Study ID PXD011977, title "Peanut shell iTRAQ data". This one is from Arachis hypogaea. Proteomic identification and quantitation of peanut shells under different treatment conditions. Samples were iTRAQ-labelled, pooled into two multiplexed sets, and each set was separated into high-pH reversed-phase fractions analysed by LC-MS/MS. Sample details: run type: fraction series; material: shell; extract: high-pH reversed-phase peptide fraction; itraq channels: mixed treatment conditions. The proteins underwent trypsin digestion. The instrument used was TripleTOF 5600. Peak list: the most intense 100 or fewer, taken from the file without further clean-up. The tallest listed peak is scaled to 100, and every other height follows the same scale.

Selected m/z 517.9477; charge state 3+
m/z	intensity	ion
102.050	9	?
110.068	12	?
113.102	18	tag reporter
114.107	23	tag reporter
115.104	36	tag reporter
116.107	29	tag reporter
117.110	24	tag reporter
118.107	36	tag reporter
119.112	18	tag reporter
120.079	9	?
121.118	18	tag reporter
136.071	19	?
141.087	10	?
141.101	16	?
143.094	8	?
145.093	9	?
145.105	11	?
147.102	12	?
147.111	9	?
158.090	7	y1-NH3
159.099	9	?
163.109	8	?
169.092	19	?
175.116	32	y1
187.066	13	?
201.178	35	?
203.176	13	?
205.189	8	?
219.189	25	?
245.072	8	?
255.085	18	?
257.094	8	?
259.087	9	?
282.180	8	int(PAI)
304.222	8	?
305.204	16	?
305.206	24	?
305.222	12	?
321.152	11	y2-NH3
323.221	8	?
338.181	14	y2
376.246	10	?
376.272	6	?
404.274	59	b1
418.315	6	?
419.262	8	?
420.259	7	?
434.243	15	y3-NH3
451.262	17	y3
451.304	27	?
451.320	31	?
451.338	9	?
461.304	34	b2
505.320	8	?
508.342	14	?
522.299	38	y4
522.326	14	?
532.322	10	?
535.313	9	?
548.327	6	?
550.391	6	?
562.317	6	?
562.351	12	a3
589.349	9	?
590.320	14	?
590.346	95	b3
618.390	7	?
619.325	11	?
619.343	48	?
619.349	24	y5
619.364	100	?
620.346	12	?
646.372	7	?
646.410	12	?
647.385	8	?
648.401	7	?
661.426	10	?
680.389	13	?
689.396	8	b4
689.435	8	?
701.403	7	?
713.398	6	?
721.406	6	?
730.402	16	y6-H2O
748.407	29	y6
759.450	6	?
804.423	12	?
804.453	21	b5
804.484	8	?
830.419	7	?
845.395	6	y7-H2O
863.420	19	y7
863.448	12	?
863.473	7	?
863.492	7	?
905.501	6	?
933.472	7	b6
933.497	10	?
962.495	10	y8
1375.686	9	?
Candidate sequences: {"[+304.2054]-VGEVDEPAIYR": "near certain"}
Calculated monoisotopic mass: 1550.8247 Da | Protein: Dolichyl-diphosphooligosaccharide--protein glycosyltransferase 48 kDa subunit (Ahy_B03g068147, A0A445A8R7) | Position in protein: 299-309 | Species: Arachis hypogaea | Precursor neutral mass: 1550.821 Da | Order not fixed by the main ion series: none